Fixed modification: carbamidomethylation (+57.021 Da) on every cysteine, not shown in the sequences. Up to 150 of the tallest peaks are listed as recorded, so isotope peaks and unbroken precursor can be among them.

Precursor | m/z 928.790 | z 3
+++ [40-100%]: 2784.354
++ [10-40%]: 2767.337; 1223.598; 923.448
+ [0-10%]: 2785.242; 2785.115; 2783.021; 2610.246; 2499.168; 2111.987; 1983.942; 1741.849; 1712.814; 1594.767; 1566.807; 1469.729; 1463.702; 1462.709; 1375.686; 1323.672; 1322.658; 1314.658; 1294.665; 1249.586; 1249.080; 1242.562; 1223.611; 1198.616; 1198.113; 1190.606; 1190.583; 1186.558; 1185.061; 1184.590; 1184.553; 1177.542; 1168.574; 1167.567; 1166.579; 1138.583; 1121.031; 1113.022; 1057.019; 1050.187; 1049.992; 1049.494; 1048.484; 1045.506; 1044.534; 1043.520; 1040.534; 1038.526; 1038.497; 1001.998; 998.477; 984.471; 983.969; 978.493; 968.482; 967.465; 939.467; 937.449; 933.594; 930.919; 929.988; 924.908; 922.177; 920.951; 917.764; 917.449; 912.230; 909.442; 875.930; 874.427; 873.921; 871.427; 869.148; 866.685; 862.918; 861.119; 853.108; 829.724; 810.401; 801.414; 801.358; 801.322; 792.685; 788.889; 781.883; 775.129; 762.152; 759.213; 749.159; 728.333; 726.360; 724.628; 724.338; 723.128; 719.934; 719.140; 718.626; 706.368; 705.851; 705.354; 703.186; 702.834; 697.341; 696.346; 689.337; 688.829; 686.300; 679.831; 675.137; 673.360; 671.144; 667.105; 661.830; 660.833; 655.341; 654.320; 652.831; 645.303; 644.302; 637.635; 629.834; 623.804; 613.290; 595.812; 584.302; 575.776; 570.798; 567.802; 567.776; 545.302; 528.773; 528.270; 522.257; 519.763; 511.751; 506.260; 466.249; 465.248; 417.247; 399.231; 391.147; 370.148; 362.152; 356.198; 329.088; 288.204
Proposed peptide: ASACPRPQVAQGVSGQFNQQQQEIR
Confidence: 0.99
Modified residues: only the fixed ones; Elemental formula: C115H186N40O39S; Calculated mass: 2783.3522 Da; Intensity explained: 64%; Bond coverage: 16 of 24; Neutral mass: 2783.348 Da; Residues whose order the peaks leave open: A1-C4, P5-V9, G15-Q16
Annotated peaks:
precursor	2784.354
b12	1223.598
y4	545.302
b17	1741.849
b16	1594.767
b24	2610.246
b13 2+	661.830
b19	1983.942
y9	1190.583
y3	417.247
y8	1043.520
y5	673.360
b17 2+	871.427
y11	1375.686
y12 iso1	1463.702
y6	801.414
a13	1294.665
b20	2111.987
b14 2+	705.354
y21 2+	1198.113
y12	1462.709
b16-H2O 2+	788.889
b23 2+	1249.080
b22 2+	1184.553
y8 2+	522.257
b23 2+ iso1	1249.586
y16 2+	909.442
b13	1322.658
y2	288.204
b13-H2O 2+	652.831
b11	1166.579
b10	1038.497
b10 2+	519.763
b9	967.465
b19-NH3 2+ iso1	984.471
y15 2+	873.921
y4-NH3	528.270
y3-H2O	399.231
b17-NH3 2+	862.918
b19-NH3 2+	983.969
b14 2+ iso1	705.851
y15 2+ iso1	874.427
y7 2+	465.248
y11-NH3 2+	679.831
b14-H2O 2+	696.346
y21 2+ iso1	1198.616
y5-H2O	655.341

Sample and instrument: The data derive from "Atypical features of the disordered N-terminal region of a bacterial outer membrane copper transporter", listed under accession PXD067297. The sample analysed here came from Caulobacter vibrioides NA1000. Recorded for this sample: strain: NA1000; medium: PYE. Proteins were digested with trypsin. Analysis was carried out on timsTOF Pro.